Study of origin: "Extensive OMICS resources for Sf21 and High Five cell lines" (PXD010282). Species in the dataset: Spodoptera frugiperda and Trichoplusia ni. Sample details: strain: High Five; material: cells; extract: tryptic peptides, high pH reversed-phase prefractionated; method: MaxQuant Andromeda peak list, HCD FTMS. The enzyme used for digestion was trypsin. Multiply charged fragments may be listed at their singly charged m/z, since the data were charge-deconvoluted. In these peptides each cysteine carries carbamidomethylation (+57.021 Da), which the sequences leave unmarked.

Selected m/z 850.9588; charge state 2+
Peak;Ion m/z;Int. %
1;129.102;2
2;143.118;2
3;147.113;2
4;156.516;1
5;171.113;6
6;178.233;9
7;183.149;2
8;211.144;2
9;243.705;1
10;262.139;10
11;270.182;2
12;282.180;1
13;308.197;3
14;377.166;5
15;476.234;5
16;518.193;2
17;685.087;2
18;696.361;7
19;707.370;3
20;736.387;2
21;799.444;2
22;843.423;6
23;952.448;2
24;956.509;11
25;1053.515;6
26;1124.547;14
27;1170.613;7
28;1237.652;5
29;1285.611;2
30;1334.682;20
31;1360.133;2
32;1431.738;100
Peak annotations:
129.102  y1-H2O
143.118  a2
147.113  y1
171.113  b2
183.149  int(PL-CO)
211.144  int(PL)
262.139  y2
270.182  b3
282.180  int(PLA)
308.197  int(PPL)
377.166  y3
476.234  y4
707.370  y13-H2O^2
736.387  y6
952.448  y8
1053.515  y9
1124.547  y10
1334.682  y12
1431.738  y13
Peptide: GLVPPLATTDFIVDDK - 0.99
Monoisotopic mass: 1699.9033 Da; Precursor mass error: -0.1 ppm; Species: Trichoplusia ni; Stretches of unproven order: G1-L2, P5-L6, T9-D10, F11-I12